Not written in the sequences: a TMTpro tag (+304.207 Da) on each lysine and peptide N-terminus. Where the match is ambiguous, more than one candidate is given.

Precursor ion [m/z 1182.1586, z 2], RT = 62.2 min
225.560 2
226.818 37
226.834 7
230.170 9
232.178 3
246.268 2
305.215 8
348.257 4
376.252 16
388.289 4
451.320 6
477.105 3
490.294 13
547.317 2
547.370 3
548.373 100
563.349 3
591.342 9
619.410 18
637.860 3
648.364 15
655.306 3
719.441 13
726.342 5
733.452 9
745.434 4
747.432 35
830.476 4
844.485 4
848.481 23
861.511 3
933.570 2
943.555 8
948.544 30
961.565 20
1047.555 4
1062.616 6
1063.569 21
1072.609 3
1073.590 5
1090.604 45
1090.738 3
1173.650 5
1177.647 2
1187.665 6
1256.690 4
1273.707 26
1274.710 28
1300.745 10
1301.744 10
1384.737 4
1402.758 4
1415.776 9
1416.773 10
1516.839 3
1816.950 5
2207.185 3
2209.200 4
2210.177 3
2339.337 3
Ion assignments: {"y1 +K": 451.320, "y2 +P": 548.373, "y3 +A": 619.410, "y4 +N": 733.452, "y5 +Q": 861.511, "y6 +S": 948.544, "y7 +N[+0.9840]": 1063.569, "y9 +PI": 1273.707, "y10 +E": 1402.758, "b1 +A": 376.252, "b2 +N": 490.294, "b3 +T": 591.342, "b4 +G": 648.364, "b5 +V": 747.432, "b6 +T": 848.481, "b7 +L": 961.565, "b8 +E": 1090.604, "b9 +P": 1187.665, "b10 +I": 1300.745, "b11 +N[+0.9840]": 1415.776, "y5-NH3": 844.485, "y9-NH3": 1256.690, "y10-H2O": 1384.737, "b6-H2O": 830.476, "b7-H2O": 943.555, "a1": 348.257, "a3": 563.349, "a5": 719.441, "a7": 933.570, "a8": 1062.616, "p-NH3^2+": 1173.650, "PIN[+0.9840]SQN internal": 655.306, "tag ion": 305.215, "y9 iso1": 1274.710, "b10 iso1": 1301.744, "b11 iso1": 1416.773}
Possible sequences:
- ANTGVTLEPIN[+0.9840]SQNAPK 99%
PTMs: deamidation on N11
Monoisotopic mass: 2362.2989 Da
Mass error: +1.6 ppm
Matched intensity: 81%

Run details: Peptides were generated by digestion with trypsin. Analysis was carried out on Orbitrap Fusion Lumos.